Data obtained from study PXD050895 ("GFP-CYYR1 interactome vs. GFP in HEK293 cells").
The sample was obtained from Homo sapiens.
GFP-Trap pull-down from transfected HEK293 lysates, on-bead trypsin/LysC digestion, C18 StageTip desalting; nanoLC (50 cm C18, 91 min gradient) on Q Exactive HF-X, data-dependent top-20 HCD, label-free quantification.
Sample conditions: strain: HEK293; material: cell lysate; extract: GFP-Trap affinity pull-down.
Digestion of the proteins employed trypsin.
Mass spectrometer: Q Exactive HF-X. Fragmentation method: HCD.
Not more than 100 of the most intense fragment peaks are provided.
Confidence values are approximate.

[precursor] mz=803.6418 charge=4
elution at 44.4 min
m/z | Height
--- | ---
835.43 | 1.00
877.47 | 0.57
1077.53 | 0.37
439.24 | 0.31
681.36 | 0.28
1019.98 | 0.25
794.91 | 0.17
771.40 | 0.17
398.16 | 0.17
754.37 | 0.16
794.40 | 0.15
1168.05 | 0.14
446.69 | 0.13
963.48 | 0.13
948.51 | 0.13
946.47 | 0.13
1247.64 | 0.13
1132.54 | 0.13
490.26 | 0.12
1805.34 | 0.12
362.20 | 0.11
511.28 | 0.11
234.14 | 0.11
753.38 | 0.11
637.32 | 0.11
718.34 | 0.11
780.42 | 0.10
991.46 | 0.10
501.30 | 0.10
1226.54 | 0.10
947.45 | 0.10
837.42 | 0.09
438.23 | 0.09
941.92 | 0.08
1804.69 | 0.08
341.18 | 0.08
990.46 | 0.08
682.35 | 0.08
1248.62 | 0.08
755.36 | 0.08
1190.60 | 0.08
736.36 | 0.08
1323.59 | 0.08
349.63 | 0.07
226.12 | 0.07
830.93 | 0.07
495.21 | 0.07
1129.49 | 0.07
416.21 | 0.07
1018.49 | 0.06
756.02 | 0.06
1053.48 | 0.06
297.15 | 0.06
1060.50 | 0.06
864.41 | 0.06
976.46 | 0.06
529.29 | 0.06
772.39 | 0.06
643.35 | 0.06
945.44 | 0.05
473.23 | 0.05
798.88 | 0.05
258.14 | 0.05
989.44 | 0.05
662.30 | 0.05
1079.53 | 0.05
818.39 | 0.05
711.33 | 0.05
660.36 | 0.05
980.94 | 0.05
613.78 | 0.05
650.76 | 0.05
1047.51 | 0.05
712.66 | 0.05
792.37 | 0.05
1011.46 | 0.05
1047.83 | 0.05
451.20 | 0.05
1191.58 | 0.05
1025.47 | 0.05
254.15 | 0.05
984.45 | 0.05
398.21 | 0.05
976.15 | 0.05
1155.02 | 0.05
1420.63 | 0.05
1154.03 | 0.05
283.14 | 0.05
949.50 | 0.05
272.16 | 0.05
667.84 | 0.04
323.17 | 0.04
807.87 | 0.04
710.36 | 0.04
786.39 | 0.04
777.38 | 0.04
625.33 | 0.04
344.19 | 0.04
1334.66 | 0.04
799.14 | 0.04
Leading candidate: ASGANYSFHKESGRFQDVGPQAPVGSVYQK [90%]
Modifications: none | Molecular formula: C142H211N41O45 | Calculated monoisotopic mass: 3210.5483 Da | Precursor error: -3.2 ppm | Matched intensity: 28% | Bond coverage: 11 of 29 | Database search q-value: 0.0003 | Source protein: Drebrin-like protein (DBNL, Q9UJU6) | Protein positions: 135-164 | Organism: Homo sapiens | Order taken from the database: G3-D17, G25-V27, Y28-K30
Annotation: y3 +YQK (438.23), y6 +GSV (681.36), y6^2+ (341.18), y7 +V (780.42), y8 +P (877.47), y8^2+ (439.24), y9 +A (948.51), y28^3+ (1018.49), y29^3+ +S (1047.51), b17^2+ (941.92), b18^2+ +V (991.46), b19^2+ +G (1019.98), b20^3+ +P (712.66), b21^2+ +Q (1132.54), b21^3+ (755.36), b22^2+ +A (1168.05), y2-17 (258.14), b19-17^2+ (1011.46), parent-18^4+ (799.14), internal VGP (254.15), internal GPQ (283.14), internal PQA (297.15)
Probably co-isolated: LGTSGLNQPTFQQSK (2+), giving y2 (234.14), b3 (272.16), y3 (362.20), b5 (416.21), y4 (490.26), b6 (529.29), y5 (637.32), b8 (771.40), y7 (835.43), y8 (963.48), y9 (1077.53), y11 (1247.64)